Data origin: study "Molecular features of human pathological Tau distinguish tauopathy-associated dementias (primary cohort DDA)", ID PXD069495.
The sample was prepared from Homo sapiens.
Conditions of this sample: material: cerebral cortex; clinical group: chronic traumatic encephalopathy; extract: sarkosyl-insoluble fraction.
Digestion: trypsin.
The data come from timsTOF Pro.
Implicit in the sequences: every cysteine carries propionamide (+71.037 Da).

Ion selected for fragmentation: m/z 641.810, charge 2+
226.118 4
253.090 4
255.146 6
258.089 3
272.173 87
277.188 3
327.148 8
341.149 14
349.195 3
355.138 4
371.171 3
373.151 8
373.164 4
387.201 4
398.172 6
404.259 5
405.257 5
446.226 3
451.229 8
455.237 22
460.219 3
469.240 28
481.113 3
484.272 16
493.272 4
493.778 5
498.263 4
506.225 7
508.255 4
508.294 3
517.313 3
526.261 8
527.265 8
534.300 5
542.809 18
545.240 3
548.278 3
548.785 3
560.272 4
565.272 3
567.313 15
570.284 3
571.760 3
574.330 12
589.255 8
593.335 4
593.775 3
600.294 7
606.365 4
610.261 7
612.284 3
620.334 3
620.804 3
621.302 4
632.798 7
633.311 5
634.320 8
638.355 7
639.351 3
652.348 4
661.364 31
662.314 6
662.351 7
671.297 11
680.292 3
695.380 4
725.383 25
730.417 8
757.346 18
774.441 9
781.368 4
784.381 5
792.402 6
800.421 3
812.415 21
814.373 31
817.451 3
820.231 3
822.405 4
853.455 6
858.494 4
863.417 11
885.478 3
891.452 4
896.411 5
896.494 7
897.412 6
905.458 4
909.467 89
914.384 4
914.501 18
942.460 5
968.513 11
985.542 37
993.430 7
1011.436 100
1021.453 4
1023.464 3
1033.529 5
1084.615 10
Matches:
* PGADKGPASDDPR, probability 99%
Mods: none; Calculated monoisotopic mass: 1281.5949 Da; Explained intensity: 36%; Cleavages seen: 7 of 12; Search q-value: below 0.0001; Protein: Protein kinase C beta type (PRKCB, P05771); Position in protein: 87-99; Measured neutral mass: 1281.605 Da; Order taken from the database: P1-A3, P7-A8, S9-D10, P12-R13
Annotated peaks: y_2+ at 272.173, y_3+ at 387.201, y_5+ at 589.255, y_7+ at 757.346, y_8+ at 814.373, y_9+ at 942.460, b_3+ at 226.118, b_4+ at 341.149, b_5+ at 469.240, b_6+ at 526.261, b_10+ at 896.411, b_11+ at 1011.436, b_11++ at 506.225, y_2-NH3+ at 255.146, b_5-H2O+ at 451.229, b_6-H2O+ at 508.255, b_11-H2O+ at 993.430, a_6+ at 498.263, prec-H2O++ at 632.798